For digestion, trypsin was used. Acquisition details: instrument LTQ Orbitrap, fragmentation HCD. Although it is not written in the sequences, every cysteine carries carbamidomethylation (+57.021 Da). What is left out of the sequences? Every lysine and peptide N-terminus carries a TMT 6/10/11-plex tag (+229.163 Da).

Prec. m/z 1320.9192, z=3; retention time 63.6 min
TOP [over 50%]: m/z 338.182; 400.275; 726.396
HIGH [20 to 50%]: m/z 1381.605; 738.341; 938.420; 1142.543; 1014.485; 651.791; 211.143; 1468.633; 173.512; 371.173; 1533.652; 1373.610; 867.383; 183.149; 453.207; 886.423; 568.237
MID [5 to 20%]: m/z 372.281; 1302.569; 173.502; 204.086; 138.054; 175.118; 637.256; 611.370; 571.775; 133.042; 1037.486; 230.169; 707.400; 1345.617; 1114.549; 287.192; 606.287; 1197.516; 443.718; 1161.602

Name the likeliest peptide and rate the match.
{"GLPNDCQQCACPLISSSNNFSPSCVAEGLDDYR": 0.99}

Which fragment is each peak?
133.042 immonium C(cam), 175.118 y1+, 183.149 int. LP-CO, 211.143 int. LP, 230.169 whole tag, 287.192 b1+, 338.182 y2+, 371.173 int. CPL, 372.281 a2+, 400.275 b2+, 453.207 y3+, 568.237 y4+, 611.370 b4+, 726.396 b5+, 738.341 y6+, 867.383 y7+, 886.423 b6+, 938.420 y8+, 1014.485 b7+, 1037.486 y9+, 1114.549 a8+, 1142.543 b8+, 1197.516 y10+, 1302.569 b9+, 1345.617 a10+, 1373.610 b10+, 1381.605 y12+, 1468.633 y13+, 1533.652 b11+